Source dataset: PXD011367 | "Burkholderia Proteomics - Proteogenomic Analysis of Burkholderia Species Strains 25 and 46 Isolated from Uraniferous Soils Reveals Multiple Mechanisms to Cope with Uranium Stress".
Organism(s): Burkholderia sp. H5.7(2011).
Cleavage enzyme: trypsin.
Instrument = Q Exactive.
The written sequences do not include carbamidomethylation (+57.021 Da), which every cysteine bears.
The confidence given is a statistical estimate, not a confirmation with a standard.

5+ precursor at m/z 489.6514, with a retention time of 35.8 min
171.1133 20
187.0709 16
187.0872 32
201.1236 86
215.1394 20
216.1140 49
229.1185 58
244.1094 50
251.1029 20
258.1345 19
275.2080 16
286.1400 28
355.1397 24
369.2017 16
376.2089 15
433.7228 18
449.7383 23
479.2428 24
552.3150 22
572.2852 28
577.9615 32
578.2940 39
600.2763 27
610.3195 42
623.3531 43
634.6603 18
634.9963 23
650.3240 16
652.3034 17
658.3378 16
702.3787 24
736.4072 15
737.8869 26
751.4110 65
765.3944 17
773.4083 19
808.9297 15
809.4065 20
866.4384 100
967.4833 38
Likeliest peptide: VEGWAGIDAAHKEITDGAANYKK
Estimated confidence: 0.99
Mods: none | Formula: C108H166N30O35 | Calculated monoisotopic mass: 2443.2132 Da | Precursor mass error: +3.0 ppm | Intensity explained: 74% | Bond coverage: 15 of 22 | Order taken from the database: V1-E2, H11-I14, G17-A18, N20-Y21
Ion assignments: 866.4384 is y_8 | 201.1236 is a_2 | 751.4110 is y_7 | 229.1185 is b_2 | 244.1094 is int(GW) | 216.1140 is int(GW-CO) | 623.3531 is y_5 | 578.2940 is y_16^3+i | 967.4833 is y_9 | 577.9615 is y_16^3 | 286.1400 is b_3 | 572.2852 is a_6 | 600.2763 is b_6 | 737.8869 is y_13^2 | 634.9963 is y_18^3+i | 552.3150 is y_4 | 171.1133 is int(GI) | 215.1394 is int(IT) | 773.4083 is y_14^2 | 433.7228 is y_8^2 | 634.6603 is y_18^3 | 658.3378 is y_19^3 | 187.0709 is int(EG) | 275.2080 is y_2 | 808.9297 is y_15^2 | 376.2089 is y_7^2